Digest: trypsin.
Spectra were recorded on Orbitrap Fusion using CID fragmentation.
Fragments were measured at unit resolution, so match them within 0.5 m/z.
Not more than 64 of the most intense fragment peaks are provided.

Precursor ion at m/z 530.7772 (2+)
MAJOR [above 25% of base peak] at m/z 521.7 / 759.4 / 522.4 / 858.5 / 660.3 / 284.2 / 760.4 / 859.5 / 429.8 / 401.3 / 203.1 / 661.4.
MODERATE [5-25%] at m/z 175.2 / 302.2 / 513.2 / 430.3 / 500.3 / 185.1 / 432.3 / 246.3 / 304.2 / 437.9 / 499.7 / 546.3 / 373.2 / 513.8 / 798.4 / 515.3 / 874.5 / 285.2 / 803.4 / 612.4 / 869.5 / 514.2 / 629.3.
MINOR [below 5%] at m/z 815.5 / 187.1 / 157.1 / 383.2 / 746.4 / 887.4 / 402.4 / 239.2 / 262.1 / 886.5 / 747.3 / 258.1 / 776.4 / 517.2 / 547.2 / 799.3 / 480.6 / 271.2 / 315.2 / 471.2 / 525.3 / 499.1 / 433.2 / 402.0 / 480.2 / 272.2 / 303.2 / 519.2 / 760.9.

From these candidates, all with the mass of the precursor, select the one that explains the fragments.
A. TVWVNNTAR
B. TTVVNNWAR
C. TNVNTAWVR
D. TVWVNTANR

B, peptide TTVVNNWAR. b and y ion matches: 6 for A, 16 for B, 6 for C and 4 for D.

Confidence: 99%
Explained peaks: parent-18(2+) = 521.7; y6 = 759.4; y7 = 858.5; y5 = 660.3; b3-18 = 284.2; y6+i = 760.4; y7+i = 859.5; y7(2+) = 429.8; b4 = 401.3; b2 = 203.1; y5+i = 661.4; y1 or a2 = 175.2; b3 = 302.2; b2-18 = 185.1; y3 = 432.3; y2 = 246.3; y4 = 546.3; b7-17 = 798.4; b5 = 515.3; b6-17 = 612.4; b8-17 = 869.5; b6 = 629.3; b7 = 815.5; y1-18 = 157.1; b4-18 = 383.2; b8 = 886.5; y4+i = 547.2; b7-17+i = 799.3; y3+i = 433.2